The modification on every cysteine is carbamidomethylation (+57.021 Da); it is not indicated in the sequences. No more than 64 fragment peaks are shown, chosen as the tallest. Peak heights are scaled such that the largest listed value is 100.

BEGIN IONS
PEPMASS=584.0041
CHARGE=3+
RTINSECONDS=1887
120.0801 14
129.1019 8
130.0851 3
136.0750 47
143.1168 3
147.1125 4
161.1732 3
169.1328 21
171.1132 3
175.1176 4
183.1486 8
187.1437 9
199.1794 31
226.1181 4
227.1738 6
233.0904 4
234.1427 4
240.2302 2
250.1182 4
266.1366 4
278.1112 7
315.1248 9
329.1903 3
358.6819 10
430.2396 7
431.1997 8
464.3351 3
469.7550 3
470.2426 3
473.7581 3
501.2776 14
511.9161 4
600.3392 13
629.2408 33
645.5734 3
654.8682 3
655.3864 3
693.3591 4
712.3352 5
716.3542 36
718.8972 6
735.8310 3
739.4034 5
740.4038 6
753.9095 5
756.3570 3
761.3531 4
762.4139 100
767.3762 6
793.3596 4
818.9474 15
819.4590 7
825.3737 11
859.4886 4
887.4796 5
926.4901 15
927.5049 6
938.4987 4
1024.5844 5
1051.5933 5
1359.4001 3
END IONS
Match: IISQQRPDIVVATPGR
Confidence: 99%
PTMs: none; Elemental formula: C76H132N24O23; Error: +0.4 ppm; Share of listed intensity explained: 40%; Bonds covered: 13 of 15; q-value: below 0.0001; Organism: Caenorhabditis elegans; Precursor neutral mass: 1748.990 Da; Order taken from the database: Q5-R6, P14-G15
Peak identities: y(1) = 175.1176 | a(2) = 199.1794 | b(2) = 227.1738 | y(3) = 329.1903 | y(4) = 430.2396 | b(8)(2+) = 469.7550 | y(5) = 501.2776 | y(6) = 600.3392 | y(12)(2+) = 654.8682 | y(13)(2+) = 718.8972 | y(14)-NH3(2+) = 753.9095 | y(14)(2+) = 762.4139 | y(15)(2+) = 818.9474 | y(9) = 927.5049 | b(8) = 938.4987 | y(10) = 1024.5844 | b(9) = 1051.5933

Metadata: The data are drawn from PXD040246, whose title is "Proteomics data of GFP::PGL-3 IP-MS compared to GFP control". Source organism: Caenorhabditis elegans. Sample conditions: material: embryos; treatment: heat stress (26 °C); extract: GFP-Trap immunoprecipitation. The protease here was trypsin. Acquisition: HCD on Orbitrap Exploris 480.